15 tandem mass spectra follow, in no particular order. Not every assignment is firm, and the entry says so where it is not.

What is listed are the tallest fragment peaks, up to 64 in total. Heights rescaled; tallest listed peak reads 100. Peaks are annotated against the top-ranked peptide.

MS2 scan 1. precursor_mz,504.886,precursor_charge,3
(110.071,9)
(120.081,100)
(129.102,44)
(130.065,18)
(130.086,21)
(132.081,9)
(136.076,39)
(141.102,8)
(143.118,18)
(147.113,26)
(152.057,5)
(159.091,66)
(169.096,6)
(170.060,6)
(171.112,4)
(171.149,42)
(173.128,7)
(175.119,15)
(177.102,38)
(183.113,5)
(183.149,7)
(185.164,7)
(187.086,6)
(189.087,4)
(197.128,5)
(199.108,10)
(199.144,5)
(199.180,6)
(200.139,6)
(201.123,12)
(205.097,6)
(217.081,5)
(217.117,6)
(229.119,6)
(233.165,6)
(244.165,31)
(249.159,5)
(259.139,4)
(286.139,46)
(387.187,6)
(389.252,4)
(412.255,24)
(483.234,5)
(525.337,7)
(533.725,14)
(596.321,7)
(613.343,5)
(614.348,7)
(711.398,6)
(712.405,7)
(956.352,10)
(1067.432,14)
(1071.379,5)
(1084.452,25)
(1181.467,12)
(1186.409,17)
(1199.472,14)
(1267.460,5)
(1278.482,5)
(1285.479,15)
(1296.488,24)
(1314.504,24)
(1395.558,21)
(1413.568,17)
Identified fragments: 147.113 y1, 1084.452 y9, 1199.472 y10, 1314.504 y11, 1413.568 y12, 199.144 b2, 129.102 y1-18, 130.086 y1-17, 1067.432 y9-17, 533.725 y9-18^2, 1181.467 y10-18, 1296.488 y11-18, 1395.558 y12-18, 171.149 a2, 159.091 imm. W
Ranking: {"VVDDWANDGWGLK with a calcium ion in place of two protons (+37.947 Da); the site is not settled": "weak, 40%"}

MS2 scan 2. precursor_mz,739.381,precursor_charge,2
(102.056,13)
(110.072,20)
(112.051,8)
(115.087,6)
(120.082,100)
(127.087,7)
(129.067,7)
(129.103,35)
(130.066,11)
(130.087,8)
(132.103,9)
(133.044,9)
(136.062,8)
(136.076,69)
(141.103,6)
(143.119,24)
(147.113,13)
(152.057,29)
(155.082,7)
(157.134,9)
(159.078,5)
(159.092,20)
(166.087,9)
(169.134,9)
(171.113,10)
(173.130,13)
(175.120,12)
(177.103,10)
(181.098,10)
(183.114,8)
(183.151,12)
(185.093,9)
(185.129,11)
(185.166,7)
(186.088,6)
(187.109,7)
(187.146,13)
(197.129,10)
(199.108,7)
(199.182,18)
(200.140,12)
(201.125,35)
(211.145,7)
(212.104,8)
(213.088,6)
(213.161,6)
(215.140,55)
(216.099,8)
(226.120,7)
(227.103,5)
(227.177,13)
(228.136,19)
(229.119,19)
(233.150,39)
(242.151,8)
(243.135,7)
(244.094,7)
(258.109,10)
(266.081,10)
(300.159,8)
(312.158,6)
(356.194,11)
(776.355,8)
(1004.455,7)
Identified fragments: 132.103 y1, 233.150 y2, 228.136 b2, 356.194 b3, 776.355 b7, 1004.455 b9, 215.140 y2-18, 200.140 a2, 242.151 internal AAV, 258.109 internal DAA, 136.076 imm. Y
Ranking: {"INQADYALDAAVTL": "moderate, 75%"}

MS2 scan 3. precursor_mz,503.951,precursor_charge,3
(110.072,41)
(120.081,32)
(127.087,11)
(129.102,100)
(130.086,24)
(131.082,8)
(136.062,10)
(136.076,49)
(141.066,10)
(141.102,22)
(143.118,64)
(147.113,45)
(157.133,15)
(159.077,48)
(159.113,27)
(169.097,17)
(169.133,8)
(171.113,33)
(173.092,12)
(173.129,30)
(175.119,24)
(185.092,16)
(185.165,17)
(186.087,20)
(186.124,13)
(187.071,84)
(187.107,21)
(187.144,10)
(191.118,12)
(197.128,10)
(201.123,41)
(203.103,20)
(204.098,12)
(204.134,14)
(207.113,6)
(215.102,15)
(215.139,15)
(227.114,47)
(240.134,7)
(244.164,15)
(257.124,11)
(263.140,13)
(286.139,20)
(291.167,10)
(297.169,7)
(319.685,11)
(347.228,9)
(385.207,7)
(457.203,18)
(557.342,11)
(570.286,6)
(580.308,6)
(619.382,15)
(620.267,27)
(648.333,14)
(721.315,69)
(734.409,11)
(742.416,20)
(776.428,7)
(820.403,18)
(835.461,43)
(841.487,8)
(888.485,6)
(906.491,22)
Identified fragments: 147.113 y1, 244.164 y2, 557.342 y5, 742.416 y7, 841.487 y8, 570.286 b6, 130.086 y1-17, 129.102 a2
Ranking: {"VGQAVDVVGQAGK[Carbamidomethyl]PK": "very weak, 35%"}

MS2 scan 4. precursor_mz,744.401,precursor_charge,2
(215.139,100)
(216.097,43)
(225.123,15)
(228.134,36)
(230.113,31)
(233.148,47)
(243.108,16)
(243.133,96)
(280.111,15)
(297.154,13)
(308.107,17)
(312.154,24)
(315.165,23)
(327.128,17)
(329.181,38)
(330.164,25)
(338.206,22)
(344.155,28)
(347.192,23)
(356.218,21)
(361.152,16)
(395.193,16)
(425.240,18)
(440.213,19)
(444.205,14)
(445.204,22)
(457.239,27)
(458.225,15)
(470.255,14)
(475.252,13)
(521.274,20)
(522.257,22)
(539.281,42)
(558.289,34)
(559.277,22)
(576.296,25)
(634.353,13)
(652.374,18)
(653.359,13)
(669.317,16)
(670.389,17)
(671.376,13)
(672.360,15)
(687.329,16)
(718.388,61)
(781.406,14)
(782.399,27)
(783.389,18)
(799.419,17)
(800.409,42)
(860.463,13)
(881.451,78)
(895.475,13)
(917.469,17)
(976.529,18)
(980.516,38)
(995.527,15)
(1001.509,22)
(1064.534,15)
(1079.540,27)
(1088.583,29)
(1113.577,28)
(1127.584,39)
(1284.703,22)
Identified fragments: 233.148 y2, 347.192 y3, 475.252 y4, 576.296 y5, 243.133 b2, 356.218 b3, 470.255 b4, 670.389 b6, 799.419 b7, 329.181 y3-18, 330.164 y3-17, 457.239 y4-18, 458.225 y4-17, 558.289 y5-18, 559.277 y5-17, 671.376 y6-18, 672.360 y6-17, 800.409 y7-18, 1001.509 y9-17, 225.123 b2-18, 338.206 b3-18, 539.281 b5-18, 652.374 b6-18, 653.359 b6-17, 781.406 b7-18, 782.399 b7-17, 895.475 b8-17, 995.527 b9-18, 215.139 a2, 216.097 internal NT, 228.134 internal LN, 230.113 internal TQ, 243.108 internal QN, 297.154 internal LNS-18, 315.165 internal LNS, 344.155 internal TQN, 444.205 internal NSIE, 445.204 internal TQNT
Ranking: {"ELLNSIELTQNTL": "very strong, 99%"}
Explained intensity: 62%
Organism: Mus musculus
Residues the ladder does not order: E1-L2, S5-I6, T12-L13

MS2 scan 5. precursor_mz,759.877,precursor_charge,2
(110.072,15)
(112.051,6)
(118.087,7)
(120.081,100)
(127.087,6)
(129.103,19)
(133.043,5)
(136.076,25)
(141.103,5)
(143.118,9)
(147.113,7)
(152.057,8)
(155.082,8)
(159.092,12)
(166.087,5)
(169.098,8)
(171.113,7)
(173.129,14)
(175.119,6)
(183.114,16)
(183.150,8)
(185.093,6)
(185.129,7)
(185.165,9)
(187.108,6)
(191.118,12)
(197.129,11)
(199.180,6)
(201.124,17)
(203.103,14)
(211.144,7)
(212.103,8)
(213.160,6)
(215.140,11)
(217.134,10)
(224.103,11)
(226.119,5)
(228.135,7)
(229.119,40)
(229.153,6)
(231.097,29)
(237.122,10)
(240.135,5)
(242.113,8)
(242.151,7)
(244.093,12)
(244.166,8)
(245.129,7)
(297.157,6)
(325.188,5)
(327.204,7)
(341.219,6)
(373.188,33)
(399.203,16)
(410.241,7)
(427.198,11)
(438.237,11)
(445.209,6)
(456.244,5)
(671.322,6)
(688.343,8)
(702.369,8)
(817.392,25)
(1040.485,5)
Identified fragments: 118.087 y1, 702.369 y7, 445.209 b4, 817.392 b7, 229.119 y2-18, 427.198 b4-18, 671.322 b6-18, 1040.485 b10-18, 224.103 internal PGS-18, 242.113 internal PGS, 373.188 internal PFQ, 456.244 internal PGSIT, 688.343 internal PAFPFQ, 120.081 imm. F
Ranking: {"EPAFPFQPGSITEV": "weak, 60%"}

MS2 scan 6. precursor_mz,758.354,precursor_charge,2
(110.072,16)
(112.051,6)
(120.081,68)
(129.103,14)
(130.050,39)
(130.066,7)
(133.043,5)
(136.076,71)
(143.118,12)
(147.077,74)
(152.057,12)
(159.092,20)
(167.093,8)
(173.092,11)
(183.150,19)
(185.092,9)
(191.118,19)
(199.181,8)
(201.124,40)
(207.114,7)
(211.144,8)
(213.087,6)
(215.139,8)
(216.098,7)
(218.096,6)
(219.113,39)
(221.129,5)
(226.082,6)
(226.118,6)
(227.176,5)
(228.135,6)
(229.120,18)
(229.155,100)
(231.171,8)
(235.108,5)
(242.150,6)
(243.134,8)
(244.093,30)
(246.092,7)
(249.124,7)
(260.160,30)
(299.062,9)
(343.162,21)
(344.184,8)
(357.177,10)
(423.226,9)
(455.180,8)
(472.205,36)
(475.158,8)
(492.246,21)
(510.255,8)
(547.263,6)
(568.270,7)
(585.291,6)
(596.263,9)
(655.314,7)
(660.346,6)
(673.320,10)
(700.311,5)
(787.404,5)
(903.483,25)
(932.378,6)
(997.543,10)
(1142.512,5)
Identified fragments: 229.155 y2, 344.184 y3, 229.120 b2, 343.162 b3, 472.205 b4, 585.291 b5, 700.311 b6, 211.144 y2-18, 455.180 b4-17, 568.270 b5-17, 201.124 a2, 357.177 internal INE, 475.158 internal NMND
Ranking: {"DINEIDINMNDPL": "very strong, 99%"}
Explained intensity: 27%
Organism: Mus musculus
Residues the ladder does not order: D1-I2, I7-N10, P12-L13

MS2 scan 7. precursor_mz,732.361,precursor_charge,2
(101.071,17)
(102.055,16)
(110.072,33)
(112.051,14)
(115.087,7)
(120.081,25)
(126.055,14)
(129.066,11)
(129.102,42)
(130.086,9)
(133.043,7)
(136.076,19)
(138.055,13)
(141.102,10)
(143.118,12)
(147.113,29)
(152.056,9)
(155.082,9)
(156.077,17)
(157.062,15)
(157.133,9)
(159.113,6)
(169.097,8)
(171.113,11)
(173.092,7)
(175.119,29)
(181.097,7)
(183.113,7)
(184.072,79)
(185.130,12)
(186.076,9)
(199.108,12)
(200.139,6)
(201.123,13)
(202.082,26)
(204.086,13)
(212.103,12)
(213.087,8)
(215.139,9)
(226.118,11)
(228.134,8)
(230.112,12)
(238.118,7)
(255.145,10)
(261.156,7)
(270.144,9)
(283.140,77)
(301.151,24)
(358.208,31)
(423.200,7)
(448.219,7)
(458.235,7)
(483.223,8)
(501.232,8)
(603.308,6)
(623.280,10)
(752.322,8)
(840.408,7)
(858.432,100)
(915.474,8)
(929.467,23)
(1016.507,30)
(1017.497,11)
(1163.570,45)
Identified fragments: 147.113 y1, 261.156 y2, 358.208 y3, 603.308 y6, 858.432 y9, 929.467 y10, 1016.507 y11, 1163.570 y12, 202.082 b2, 301.151 b3, 448.219 b4, 129.102 y1-18, 130.086 y1-17, 184.072 b2-18, 283.140 b3-18, 141.102 internal AP-28, 169.097 internal AP, 171.113 internal TP-28, 181.097 internal TP-18, 199.108 internal TP, 212.103 internal PN, 501.232 internal PSASGT, 120.081 imm. F
Ranking: {"[Carbamidomethyl]-GSVFSAPSASGTPNK": "moderate, 70%"}

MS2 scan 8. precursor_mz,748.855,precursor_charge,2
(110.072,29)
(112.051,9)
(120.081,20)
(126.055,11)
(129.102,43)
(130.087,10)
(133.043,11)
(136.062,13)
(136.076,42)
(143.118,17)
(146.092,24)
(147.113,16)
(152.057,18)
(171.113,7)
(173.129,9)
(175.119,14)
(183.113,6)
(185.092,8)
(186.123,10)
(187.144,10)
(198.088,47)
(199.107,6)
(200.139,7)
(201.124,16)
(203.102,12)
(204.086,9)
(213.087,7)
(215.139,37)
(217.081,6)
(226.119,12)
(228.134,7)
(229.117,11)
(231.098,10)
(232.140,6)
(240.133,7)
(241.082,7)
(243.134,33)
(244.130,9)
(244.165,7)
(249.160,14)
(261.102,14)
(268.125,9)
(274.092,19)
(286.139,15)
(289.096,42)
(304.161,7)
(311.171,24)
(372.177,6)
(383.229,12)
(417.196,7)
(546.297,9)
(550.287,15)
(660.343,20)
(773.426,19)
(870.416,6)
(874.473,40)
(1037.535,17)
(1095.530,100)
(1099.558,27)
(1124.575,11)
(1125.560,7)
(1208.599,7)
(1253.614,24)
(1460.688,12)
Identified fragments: 147.113 y1, 870.416 y8, 1095.530 y10, 289.096 b2, 129.102 y1-18, 130.087 y1-17, 261.102 a2, 120.081 imm. F, 133.043 imm. C(cam)
Ranking: {"[Carbamidomethyl]-AC[Carbamidomethyl]IPQSFTVDSSK": "weak, 40%"}

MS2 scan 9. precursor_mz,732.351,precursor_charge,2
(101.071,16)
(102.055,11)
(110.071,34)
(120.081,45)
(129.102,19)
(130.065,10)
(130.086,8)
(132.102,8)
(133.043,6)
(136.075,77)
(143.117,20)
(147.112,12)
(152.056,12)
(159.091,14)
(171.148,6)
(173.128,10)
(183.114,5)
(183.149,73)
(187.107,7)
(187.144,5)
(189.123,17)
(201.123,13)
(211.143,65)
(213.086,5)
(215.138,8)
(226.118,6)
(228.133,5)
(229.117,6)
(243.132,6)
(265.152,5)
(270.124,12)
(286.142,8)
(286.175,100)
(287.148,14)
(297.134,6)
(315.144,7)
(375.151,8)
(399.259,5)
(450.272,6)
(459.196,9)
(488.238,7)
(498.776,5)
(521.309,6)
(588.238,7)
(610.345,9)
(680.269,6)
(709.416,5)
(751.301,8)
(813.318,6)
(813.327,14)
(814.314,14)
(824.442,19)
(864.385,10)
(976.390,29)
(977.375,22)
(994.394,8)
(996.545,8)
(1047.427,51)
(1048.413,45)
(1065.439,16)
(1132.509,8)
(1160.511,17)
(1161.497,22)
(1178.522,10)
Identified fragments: 189.123 y2, 286.175 y3, 399.259 y4, 315.144 b2, 994.394 b7, 1065.439 b8, 1178.522 b9, 297.134 b2-18, 813.327 b6-18, 814.314 b6-17, 976.390 b7-18, 977.375 b7-17, 1047.427 b8-18, 1048.413 b8-17, 1160.511 b9-18, 1161.497 b9-17, 101.071 a1, 287.148 a2, 183.149 internal LP-28, 211.143 internal LP, 459.196 internal SHYA, 102.055 imm. E, 110.071 imm. H, 136.075 imm. Y, 159.091 imm. W
Ranking: {"QWYESHYALPLG": "strong, 90%"}
Explained intensity: 66%
Organism: Mus musculus
Residues the ladder does not order: Q1-W2, Y3-Y7, L11-G12

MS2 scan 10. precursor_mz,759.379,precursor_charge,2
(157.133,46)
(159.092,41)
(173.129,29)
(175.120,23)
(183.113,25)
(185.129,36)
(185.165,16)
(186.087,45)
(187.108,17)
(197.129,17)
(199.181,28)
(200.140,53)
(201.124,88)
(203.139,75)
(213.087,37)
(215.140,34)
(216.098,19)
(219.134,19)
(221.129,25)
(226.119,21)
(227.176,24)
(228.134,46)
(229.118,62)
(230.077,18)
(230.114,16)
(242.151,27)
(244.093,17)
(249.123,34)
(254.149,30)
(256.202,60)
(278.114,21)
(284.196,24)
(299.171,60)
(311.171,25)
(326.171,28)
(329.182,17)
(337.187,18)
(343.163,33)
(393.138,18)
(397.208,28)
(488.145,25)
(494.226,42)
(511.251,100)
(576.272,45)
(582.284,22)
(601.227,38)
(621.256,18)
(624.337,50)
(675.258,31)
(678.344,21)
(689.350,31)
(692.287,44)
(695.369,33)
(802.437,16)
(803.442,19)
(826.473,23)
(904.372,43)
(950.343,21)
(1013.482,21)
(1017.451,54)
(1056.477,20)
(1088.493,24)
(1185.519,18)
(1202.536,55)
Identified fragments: 203.139 y2, 826.473 y8, 229.118 b2, 343.163 b3, 621.256 b5, 692.287 b6, 904.372 b8, 1017.451 b9, 1088.493 b10, 1202.536 b11, 185.129 y2-18, 675.258 b6-17, 1185.519 b11-17, 201.124 a2, 299.171 internal IAN, 326.171 internal PDI, 397.208 internal APDI, 511.251 internal PDIAN, 624.337 internal PDIANI
Ranking: {"LDNYDAPDIANIAI": "very strong, 99%"}
Explained intensity: 41%
Residues the ladder does not order: L1-D2, Y4-D5, P7-D8, A13-I14

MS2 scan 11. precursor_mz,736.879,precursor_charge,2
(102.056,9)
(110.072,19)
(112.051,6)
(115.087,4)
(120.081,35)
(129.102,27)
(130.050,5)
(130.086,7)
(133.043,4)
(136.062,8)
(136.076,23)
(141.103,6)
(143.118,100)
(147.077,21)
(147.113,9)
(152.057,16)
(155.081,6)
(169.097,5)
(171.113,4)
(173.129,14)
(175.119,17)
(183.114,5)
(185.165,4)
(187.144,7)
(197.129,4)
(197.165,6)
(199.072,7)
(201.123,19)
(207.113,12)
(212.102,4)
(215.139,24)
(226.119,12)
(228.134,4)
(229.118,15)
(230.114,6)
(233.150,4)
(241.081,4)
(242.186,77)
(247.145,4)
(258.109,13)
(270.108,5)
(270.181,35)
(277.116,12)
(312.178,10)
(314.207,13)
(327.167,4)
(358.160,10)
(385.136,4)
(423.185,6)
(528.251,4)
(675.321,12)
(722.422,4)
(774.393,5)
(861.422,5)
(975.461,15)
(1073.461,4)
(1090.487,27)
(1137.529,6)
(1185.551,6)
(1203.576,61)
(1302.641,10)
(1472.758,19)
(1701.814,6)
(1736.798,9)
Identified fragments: 175.119 y1, 312.178 y2, 528.251 y4, 675.321 y5, 774.393 y6, 861.422 y7, 975.461 y8, 1090.487 y9, 1203.576 y10, 1302.641 y11, 171.113 b1, 270.181 b2, 1073.461 y9-17, 143.118 a1, 242.186 a2, 1472.758 precursor, 201.123 internal LD-28, 229.118 internal LD, 247.145 internal VF, 102.056 imm. E, 110.072 imm. H, 120.081 imm. F
Ranking: {"[Carbamidomethyl]-IVLDNSVFSEHR": "moderate, 80%"}

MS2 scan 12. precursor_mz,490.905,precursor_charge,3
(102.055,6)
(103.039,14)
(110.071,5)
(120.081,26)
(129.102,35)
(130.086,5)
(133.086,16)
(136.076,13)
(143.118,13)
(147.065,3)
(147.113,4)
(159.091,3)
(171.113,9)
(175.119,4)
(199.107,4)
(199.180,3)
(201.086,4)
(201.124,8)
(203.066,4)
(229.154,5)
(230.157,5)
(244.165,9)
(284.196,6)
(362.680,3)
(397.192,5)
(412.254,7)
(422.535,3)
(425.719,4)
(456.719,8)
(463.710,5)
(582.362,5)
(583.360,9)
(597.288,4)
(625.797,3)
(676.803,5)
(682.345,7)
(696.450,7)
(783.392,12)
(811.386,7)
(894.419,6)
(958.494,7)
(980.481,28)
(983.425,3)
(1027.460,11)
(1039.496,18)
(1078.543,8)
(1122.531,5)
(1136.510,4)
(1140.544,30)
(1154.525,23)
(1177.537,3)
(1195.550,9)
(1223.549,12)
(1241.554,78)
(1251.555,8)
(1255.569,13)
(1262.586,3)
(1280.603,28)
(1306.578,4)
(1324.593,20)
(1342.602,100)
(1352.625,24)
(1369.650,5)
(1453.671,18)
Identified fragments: 147.113 y1, 1154.525 y11, 1255.569 y12, 1342.602 y13, 1324.593 b13, 129.102 y1-18, 130.086 y1-17, 1136.510 y11-18, 199.107 b2-17, 1306.578 b13-18, 102.055 imm. E
Ranking: {"KSTTSASSSEDDKK": "very weak, 30%"}

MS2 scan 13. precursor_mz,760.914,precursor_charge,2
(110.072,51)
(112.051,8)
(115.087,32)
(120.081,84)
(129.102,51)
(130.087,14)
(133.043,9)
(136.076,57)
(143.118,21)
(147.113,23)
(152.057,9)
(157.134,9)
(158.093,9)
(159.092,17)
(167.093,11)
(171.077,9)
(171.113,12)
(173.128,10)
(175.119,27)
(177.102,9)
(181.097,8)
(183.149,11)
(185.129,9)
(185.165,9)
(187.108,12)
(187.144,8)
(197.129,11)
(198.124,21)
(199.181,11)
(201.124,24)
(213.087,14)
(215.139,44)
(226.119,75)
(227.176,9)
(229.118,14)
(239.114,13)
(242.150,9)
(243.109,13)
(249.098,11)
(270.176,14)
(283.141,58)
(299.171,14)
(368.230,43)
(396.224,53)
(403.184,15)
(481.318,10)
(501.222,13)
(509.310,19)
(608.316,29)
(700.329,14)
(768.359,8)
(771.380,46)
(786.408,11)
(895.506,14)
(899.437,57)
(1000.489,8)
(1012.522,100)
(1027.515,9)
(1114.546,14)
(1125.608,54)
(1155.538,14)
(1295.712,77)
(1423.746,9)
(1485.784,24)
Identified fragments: 175.119 y1, 608.316 y6, 771.380 y7, 899.437 y8, 1012.522 y9, 1125.608 y10, 1295.712 y12, 226.119 b2, 283.141 b3, 396.224 b4, 509.310 b5, 158.093 y1-17, 895.506 b8-18, 198.124 a2, 368.230 a4, 143.118 internal GL-28, 171.113 internal GL, 199.181 internal LI-28, 227.176 internal LI, 242.150 internal LQ, 299.171 internal QGL, 120.081 imm. F, 136.076 imm. Y
Ranking: {"PQGLILQYGTAGFR": "very strong, 99%"}
Explained intensity: 59%
Organism: Mus musculus
Residues the ladder does not order: P1-Q2, G9-F13

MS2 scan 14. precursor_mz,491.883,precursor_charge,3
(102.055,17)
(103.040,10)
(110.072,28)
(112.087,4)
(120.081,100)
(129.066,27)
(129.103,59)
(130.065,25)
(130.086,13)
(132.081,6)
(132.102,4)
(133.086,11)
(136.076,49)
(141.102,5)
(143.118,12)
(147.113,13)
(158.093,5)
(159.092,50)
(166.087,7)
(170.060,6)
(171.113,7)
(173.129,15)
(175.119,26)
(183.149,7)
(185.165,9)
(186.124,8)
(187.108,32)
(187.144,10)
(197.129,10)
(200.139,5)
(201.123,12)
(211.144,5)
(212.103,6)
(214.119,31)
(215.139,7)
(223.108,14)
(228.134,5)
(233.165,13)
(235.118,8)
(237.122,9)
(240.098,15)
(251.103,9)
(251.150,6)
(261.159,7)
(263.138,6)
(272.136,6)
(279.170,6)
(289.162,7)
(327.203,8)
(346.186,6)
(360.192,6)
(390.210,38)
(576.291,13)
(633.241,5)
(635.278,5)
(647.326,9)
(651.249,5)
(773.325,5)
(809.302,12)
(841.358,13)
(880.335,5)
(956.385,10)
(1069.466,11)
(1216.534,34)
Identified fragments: 175.119 y1, 289.162 y2, 390.210 y3, 576.291 y4, 647.326 y5, 841.358 y7, 956.385 y8, 1069.466 y9, 1216.534 y10, 158.093 y1-17, 272.136 y2-17, 240.098 b2-18, 809.302 b7-18, 102.055 a1, 112.087 imm. R-17, 120.081 imm. F, 159.092 imm. W
Ranking: {"EQFLDGDAWTNR plus a sodium ion in place of a proton (+21.982 Da), site not determined": "strong, 90%"}
Organism: Mus musculus

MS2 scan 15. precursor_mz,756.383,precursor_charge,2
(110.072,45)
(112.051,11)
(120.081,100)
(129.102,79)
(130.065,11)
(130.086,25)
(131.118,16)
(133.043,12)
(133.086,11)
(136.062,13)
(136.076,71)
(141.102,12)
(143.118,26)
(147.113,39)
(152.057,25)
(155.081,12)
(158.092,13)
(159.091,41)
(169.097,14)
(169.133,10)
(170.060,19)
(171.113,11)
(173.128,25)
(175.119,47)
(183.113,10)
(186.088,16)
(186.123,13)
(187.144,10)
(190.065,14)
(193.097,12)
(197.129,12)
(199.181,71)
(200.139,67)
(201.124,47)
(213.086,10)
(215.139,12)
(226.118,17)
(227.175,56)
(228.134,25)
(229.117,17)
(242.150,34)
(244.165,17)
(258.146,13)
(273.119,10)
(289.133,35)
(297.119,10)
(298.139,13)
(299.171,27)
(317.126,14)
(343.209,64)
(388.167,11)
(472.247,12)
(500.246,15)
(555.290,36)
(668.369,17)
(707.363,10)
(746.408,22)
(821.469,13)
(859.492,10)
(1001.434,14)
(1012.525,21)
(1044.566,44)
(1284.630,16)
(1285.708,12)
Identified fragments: 175.119 y1, 343.209 y3, 555.290 y5, 668.369 y6, 1012.525 y9, 1284.630 y12, 228.134 b2, 500.246 b5, 158.092 y1-17, 200.139 a2, 273.119 internal SNA, 133.043 imm. C(cam)
Ranking: {"[Carbamidomethyl]-GLSNAC[Carbamidomethyl]ALLPDPAR": "weak, 40%"}

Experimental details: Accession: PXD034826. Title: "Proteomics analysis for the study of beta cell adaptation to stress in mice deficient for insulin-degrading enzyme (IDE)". Sample source (organism): Mus musculus. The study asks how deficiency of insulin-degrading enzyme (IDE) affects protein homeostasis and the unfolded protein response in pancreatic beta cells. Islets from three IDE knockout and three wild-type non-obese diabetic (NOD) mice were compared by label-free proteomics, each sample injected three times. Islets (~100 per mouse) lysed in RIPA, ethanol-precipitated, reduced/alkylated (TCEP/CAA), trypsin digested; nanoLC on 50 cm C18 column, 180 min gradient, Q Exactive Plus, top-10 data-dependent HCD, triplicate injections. The enzyme used for digestion was trypsin. Charge deconvolution was applied to those fragments whose charge was readable.